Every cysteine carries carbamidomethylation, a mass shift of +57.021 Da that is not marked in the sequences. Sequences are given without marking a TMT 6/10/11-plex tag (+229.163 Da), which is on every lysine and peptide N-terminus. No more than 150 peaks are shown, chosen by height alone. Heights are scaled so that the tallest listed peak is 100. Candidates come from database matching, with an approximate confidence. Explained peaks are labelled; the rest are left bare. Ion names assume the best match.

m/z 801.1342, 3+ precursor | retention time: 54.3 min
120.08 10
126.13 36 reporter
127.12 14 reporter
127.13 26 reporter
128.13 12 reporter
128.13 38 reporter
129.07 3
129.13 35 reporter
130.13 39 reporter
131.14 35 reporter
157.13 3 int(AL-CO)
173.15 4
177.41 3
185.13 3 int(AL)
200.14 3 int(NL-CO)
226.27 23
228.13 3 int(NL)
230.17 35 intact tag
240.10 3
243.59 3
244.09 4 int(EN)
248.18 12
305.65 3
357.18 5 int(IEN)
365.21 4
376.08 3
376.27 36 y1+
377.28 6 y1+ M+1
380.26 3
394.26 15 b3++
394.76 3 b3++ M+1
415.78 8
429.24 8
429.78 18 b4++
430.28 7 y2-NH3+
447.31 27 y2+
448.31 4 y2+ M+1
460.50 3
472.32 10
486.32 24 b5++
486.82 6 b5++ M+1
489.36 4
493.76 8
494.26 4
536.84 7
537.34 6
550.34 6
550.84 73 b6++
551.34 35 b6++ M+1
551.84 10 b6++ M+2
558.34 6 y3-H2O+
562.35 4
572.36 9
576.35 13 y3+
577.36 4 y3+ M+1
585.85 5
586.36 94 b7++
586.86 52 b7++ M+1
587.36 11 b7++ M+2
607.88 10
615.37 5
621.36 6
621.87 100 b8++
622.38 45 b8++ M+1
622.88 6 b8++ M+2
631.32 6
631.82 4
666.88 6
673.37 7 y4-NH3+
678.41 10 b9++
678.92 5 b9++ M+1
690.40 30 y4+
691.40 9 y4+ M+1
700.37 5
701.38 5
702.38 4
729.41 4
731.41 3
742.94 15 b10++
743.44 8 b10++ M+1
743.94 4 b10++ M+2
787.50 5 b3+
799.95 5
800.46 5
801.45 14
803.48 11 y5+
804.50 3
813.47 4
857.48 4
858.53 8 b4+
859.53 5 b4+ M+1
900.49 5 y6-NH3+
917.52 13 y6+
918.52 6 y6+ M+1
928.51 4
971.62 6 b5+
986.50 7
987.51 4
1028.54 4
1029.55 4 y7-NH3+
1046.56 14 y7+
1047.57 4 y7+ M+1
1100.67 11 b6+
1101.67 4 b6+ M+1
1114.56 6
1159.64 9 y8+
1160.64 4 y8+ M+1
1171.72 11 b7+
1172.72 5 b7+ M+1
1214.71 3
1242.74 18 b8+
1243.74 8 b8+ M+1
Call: KAEALEAAIENLNEAK
Estimated confidence: 99%
Precursor error: -1.0 ppm
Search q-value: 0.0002
Taxon: Homo sapiens
Observed mass: 2400.381 Da

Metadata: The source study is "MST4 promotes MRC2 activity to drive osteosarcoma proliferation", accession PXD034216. This sample is of Homo sapiens origin. Cell pellets lysed in SDT buffer, FASP trypsin digestion, TMT 6-plex labelling, high-pH reverse-phase fractionation, nanoLC C18 separation, Orbitrap data-dependent top10 HCD acquisition in positive mode. Enzymatic digestion was performed using trypsin. Data were collected with HCD fragmentation on Orbitrap Fusion.